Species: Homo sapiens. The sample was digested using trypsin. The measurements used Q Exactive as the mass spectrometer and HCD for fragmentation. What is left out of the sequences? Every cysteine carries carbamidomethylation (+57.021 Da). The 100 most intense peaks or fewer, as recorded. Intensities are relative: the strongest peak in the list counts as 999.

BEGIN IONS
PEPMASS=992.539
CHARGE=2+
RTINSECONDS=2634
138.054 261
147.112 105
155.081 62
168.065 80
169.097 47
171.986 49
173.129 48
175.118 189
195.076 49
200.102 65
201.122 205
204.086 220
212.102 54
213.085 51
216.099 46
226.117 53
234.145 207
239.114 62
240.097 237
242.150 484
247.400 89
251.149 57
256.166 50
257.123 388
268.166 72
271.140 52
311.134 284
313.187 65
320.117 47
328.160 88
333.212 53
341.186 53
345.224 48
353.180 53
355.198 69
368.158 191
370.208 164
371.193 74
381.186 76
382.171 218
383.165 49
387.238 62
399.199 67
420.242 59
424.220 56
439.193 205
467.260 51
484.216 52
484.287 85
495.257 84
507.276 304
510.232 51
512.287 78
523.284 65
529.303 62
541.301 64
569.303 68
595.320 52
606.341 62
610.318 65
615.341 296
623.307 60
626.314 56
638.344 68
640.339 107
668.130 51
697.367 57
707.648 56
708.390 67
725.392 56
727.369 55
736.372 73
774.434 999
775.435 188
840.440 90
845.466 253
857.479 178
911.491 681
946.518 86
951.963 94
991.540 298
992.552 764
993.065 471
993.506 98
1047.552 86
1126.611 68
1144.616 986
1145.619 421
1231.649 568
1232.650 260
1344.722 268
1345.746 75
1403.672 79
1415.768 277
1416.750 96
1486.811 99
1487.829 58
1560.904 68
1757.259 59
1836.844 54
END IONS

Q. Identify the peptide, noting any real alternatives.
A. LQQQAALSPTTAPAVSSVSK
Confidence: almost certain

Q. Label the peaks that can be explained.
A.
  147.112 y1
  169.097 int(AP)
  173.129 int(LS-CO)
  200.102 int(QA)
  201.122 int(LS)
  234.145 y2
  242.150 b2
  256.166 int(AAL)
  257.123 int(QQ)
  268.166 int(PAV)
  271.140 int(QAA)
  328.160 int(QQA)
  333.212 y3
  353.180 b3-NH3
  355.198 int(PAVS)
  370.208 b3
  371.193 int(PTTA)
  399.199 int(QQAA)
  420.242 y4
  507.276 y5
  569.303 b5
  606.341 y6
  623.307 b6-NH3
  640.339 b6
  708.390 y15++
  774.434 y8
  775.435 y8 13C
  845.466 y9
  946.518 y10
  1126.611 y12-H2O
  1144.616 y12
  1145.619 y12 13C
  1231.649 y13
  1232.650 y13 13C
  1344.722 y14
  1415.768 y15
  1486.811 y16

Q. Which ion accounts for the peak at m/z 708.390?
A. At m/z 708.390 the ion is y15++, which denotes the last 15 residues (ALSPTTAPAVSSVSK), charge 2+.

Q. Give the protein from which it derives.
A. Transcriptional repressor p66-beta (GATAD2B, Q8WXI9), residues 479 to 498.

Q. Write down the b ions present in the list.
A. b2, b3, b5 and b6.

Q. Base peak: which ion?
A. The ion at m/z 774.434 is y8, corresponding to the last 8 residues (PAVSSVSK), charge 1+.